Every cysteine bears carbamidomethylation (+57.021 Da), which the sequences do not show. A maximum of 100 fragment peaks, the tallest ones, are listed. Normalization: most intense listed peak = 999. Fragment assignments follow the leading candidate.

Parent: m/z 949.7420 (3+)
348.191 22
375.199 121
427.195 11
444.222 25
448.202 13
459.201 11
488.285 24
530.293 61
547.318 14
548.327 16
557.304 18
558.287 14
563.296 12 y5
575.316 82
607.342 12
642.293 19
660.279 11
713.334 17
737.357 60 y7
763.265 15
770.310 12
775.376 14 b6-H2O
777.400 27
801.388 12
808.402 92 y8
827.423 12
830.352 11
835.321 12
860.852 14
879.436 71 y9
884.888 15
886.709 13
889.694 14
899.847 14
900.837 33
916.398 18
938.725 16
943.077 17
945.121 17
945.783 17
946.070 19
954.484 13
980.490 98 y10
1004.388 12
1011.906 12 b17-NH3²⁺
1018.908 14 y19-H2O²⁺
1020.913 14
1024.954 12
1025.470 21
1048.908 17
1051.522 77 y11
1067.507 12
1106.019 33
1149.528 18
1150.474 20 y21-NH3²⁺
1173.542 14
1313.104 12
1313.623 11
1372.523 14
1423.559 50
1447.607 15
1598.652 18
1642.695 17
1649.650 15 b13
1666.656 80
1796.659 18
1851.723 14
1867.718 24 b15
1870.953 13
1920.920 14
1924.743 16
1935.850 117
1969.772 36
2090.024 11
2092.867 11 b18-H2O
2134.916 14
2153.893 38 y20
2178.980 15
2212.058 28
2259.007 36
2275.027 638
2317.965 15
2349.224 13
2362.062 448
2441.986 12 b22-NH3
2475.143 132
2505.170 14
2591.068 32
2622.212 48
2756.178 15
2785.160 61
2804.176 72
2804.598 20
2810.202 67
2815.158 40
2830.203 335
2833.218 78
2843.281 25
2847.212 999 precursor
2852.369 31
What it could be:
#1 EKLCYVALDFENEM[Oxidation]ATAASSSSLEK with a calcium ion in place of two protons (+37.947 Da) (unlocalised) (40%)
Neutral mass: 2846.204 Da

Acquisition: Species: Mus musculus. Experimental condition: material: sperm from caudal epididymis; time: 8 weeks old; multiplexed genotypes: Tmem232 knockout and wild type. Cleavage enzyme: trypsin. The measurements were made on timsTOF Pro. Note that fragments of known charge are reported as if singly charged.